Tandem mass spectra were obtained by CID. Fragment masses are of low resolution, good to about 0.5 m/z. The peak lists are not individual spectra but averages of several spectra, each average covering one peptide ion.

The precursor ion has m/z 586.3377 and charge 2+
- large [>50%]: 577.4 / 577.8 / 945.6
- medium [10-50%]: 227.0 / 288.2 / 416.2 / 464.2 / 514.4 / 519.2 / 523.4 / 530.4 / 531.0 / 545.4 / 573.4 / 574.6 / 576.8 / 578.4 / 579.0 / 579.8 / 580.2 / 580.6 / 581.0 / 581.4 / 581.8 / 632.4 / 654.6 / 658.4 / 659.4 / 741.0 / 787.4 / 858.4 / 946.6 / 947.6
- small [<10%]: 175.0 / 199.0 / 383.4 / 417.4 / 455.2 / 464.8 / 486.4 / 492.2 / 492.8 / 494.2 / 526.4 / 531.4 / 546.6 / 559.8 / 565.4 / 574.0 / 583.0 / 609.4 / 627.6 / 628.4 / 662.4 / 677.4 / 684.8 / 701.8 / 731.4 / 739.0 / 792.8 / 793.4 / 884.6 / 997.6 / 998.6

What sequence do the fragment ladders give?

The neutral mass calculated from the precursor m/z 586.3377 and charge 2+ is 1170.661 Da.

Stepping through the y ions from the C-terminus, beginning from water plus a proton (19.018):
y1 175.0: +156.0 = R
y2 288.2: +113.2 = L/I
y3 416.2: +128.0 = K/Q
y4 545.4: +129.2 = E
y5 658.4: +113.0 = L/I
y6 787.4: +129.0 = E
y7 858.4: +71.0 = A
y8 945.6: +87.2 = S
Intact peptide (MH+) less the final y ion: 226.1 = a gap that could be E + P, or L/I + L/I

b series, N-terminal residue first, counted from a proton (1.007):
b2 227.0: +226.0 = a gap that could be E + P, or L/I + L/I
b? 514.4: +287.4 = a gap that could be M + R, or T + W
b? 884.6: +370.2 = an unresolved gap
b? 997.6: +113.0 = L/I
Subtracting water and the last b ion from MH+: 156.1 = R

Together the steps give (226.0 Da)SAELE(K/Q)LR, with each open stretch written as its mass. L stands for leucine or isoleucine, which have the same mass.

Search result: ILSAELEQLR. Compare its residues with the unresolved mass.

Gap 226.0 -> IL (226.168)
Whole peptide: calculated 1170.661 Da, measured 1170.661.

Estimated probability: 99%
Fragment annotation: 175.0 y1, 288.2 y2, 416.2 y3, 545.4 y4, 658.4 y5, 787.4 y6, 858.4 y7, 945.6 y8, 227.0 b2, 514.4 b5, 884.6 b8, 997.6 b9, 609.4 b6-H2O, 199.0 a2, 486.4 a5, 577.4 prec-H2O(2+), 546.6 y4 M+1, 659.4 y5 M+1, 946.6 y8 M+1, 998.6 b9 M+1